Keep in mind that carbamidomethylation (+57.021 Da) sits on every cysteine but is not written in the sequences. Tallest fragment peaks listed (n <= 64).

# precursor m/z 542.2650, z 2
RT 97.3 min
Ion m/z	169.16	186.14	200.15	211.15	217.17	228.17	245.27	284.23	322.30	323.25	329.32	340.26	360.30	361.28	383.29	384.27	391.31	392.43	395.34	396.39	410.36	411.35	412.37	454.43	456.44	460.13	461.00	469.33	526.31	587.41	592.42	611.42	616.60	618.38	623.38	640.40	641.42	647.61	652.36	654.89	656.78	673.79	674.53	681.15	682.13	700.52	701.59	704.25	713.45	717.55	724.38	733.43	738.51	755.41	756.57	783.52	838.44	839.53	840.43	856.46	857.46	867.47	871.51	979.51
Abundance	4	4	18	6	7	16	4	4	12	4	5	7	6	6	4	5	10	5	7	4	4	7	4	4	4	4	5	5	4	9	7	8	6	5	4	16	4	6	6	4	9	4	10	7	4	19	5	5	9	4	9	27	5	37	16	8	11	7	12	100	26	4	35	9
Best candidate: NLTDNGFFR, probability 99%
Elemental formula: C48H70N14O15
Cleavages seen: 6 of 8
Protein: Putative ATP-dependent RNA helicase (rhlE, Q6MQX8)
Location: 15-23
Precursor neutral mass: 1082.515 Da
Residues whose order the peaks leave open: N1-L2, F8-R9
Identified fragments: 200.15 = a2 | 211.15 = b2-NH3 | 228.17 = b2 | 322.30 = y2 | 329.32 = b3 | 469.33 = y3 | 526.31 = y4 | 623.38 = y5-NH3 | 640.40 = y5 | 641.42 = y5 13C | 755.41 = y6 | 756.57 = y6 13C | 838.44 = y7-H2O | 839.53 = y7-H2O 13C | 856.46 = y7 | 857.46 = y7 13C

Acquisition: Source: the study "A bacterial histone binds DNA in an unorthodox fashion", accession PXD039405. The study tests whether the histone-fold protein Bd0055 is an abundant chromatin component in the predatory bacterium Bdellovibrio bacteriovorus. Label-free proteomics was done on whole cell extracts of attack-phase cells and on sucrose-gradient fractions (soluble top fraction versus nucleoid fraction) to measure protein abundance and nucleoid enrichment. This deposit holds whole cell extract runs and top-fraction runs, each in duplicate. Experimental condition: organism: Bdellovibrio bacteriovorus; material: cells; extract: sucrose gradient top fraction (soluble cytosolic proteins); method: LTQ Orbitrap Velos, CID, 120 min stepped gradient. Enzyme: trypsin. The data were collected using CID fragmentation. MS2 resolution: low (0.5 m/z tolerance).